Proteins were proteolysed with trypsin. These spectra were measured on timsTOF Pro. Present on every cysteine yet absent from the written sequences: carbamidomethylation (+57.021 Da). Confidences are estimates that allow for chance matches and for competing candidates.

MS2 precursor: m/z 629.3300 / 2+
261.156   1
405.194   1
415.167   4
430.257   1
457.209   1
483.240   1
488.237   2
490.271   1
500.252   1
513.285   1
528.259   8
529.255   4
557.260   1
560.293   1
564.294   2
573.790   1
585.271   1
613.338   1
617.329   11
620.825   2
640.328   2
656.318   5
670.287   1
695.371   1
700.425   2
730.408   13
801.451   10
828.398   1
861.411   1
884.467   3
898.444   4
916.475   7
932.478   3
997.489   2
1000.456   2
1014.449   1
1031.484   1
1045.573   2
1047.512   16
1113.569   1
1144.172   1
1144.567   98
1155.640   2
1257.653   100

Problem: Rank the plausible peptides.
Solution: IPMDAIGAEVNK (99%)

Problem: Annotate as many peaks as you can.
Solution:
261.156 y2
415.167 int. PMDA
457.209 b4
500.252 a5
528.259 b5
560.293 y5
585.271 int. PMDAIG
617.329 y6
620.825 prec-NH3(2+)
730.408 y7
801.451 y8
898.444 b9
916.475 y9
997.489 b10
1047.512 y10
1144.567 y11
1257.653 prec

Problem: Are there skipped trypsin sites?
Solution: Missed cleavages: none.

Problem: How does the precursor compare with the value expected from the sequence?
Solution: The theoretical m/z is 629.3290, which gives an error of +1.6 ppm.

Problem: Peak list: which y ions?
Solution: y2, y5, y6, y7, y8, y9, y10 and y11.